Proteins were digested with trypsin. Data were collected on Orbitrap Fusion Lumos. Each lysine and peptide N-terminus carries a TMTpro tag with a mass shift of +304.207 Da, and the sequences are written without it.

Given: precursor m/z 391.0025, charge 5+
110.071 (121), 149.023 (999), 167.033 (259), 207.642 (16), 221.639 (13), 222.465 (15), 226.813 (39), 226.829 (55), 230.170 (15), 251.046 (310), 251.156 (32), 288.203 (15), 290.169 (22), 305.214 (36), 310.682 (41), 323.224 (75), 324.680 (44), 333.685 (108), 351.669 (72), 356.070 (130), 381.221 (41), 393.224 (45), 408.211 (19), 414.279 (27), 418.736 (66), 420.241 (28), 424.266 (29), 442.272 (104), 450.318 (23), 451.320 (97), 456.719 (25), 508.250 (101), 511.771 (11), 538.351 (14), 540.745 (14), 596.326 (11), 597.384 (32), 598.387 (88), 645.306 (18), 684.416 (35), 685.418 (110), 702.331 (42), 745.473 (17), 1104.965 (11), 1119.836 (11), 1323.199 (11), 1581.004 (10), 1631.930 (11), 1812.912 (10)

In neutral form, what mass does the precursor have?
Multiplying (m/z − 1.00728) by 5 gives a neutral mass of 1949.976 Da.

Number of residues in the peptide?
15 residues in total.

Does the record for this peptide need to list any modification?
No, nothing to report.

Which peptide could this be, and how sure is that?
{"HHSLGEGNIGHDAFR": 0.99}

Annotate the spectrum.
110.07 → Imm-H
221.64 → b1^2
290.17 → b2^2
305.21 → cleaved tag
324.68 → b3-H2O^2
333.69 → b3^2
351.67 → y6^2
381.22 → b4-H2O^2
393.22 → y3
408.21 → y7^2
414.28 → a1
418.74 → b5^2
442.27 → b1
456.72 → y8-NH3^2
508.25 → y4
511.77 → b7^2
645.31 → y5
702.33 → y6

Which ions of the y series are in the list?
y3, y4, y5, y6 and y7.